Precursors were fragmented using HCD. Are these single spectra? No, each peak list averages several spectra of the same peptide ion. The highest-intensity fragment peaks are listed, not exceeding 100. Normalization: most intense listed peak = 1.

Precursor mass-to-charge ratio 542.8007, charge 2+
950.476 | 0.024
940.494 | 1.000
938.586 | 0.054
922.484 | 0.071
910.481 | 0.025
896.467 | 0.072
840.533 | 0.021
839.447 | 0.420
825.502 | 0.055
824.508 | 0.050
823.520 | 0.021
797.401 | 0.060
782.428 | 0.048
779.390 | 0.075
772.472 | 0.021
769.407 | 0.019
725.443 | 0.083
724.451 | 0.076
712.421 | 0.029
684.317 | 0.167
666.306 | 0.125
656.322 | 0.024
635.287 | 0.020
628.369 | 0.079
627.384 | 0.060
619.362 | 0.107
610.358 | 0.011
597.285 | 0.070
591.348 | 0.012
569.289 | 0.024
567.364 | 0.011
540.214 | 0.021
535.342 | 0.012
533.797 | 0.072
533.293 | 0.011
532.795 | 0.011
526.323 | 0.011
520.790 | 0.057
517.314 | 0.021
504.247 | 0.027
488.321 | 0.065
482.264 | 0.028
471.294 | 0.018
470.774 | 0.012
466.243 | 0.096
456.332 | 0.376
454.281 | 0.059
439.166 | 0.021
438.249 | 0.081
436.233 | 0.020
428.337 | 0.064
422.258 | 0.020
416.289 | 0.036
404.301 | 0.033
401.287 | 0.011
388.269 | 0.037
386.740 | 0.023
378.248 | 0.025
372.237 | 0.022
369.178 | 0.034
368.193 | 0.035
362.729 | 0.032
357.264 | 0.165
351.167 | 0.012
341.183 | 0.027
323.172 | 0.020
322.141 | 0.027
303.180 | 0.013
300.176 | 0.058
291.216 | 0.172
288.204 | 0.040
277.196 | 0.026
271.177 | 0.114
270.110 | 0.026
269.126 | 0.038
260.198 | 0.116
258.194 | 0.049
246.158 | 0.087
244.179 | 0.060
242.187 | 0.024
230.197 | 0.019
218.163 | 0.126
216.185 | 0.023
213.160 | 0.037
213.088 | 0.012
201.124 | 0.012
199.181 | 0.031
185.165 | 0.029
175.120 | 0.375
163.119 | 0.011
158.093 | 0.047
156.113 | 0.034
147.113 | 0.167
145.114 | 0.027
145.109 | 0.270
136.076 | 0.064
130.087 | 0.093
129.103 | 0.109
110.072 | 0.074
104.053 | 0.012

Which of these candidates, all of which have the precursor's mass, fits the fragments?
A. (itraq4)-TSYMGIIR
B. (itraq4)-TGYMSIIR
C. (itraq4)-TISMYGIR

Choice B ((itraq4)-TGYMSIIR). Count the b and y ions that match: 8 for A, 14 for B and 6 for C.

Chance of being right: 0.99
Peak identities: 175.120: y1, 288.204: y2, 401.287: y3, 488.321: y4, 619.362: y5, 782.428: y6, 839.447: y7, 246.158: b1, 303.180: b2, 466.243: b3, 597.285: b4, 684.317: b5, 797.401: b6, 910.481: b7, 158.093: y1-NH3, 271.177: y2-NH3, 471.294: y4-NH3, 666.306: b5-H2O, 779.390: b6-H2O, 218.163: a1, 438.249: a3, 569.289: a4, 656.322: a5, 769.407: a6, 533.797: precursor-H2O 2+, 439.166: GYMS internal, 104.053: imm(M), 136.076: imm(Y), 145.109: whole tag